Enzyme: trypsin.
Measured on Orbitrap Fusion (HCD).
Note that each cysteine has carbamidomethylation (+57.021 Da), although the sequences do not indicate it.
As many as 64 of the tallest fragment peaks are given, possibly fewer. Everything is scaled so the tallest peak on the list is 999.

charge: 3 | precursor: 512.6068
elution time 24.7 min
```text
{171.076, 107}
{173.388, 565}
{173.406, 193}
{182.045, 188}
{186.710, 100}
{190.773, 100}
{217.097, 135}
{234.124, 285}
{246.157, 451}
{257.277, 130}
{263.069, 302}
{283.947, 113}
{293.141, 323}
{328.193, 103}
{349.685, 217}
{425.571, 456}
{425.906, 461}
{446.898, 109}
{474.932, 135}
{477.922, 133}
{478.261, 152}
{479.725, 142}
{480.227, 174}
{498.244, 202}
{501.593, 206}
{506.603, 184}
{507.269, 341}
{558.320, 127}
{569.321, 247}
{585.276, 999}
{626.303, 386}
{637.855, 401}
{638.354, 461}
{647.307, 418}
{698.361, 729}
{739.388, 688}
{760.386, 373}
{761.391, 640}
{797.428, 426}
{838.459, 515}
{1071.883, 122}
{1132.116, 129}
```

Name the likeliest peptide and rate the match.
NFHGGLIVISHDAR (99%)

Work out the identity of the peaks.
234.124 a2, 246.157 y2, 293.141 y5++, 349.685 y6++, 425.571 y12+++, 425.906 y12+++ isotope, 480.227 y4-H2O, 498.244 y4, 506.603 precursor-H2O+++, 569.321 y11++, 585.276 y5, 626.303 b6, 637.855 y12++, 638.354 y12++ isotope, 698.361 y6, 739.388 b7, 797.428 y7, 838.459 b8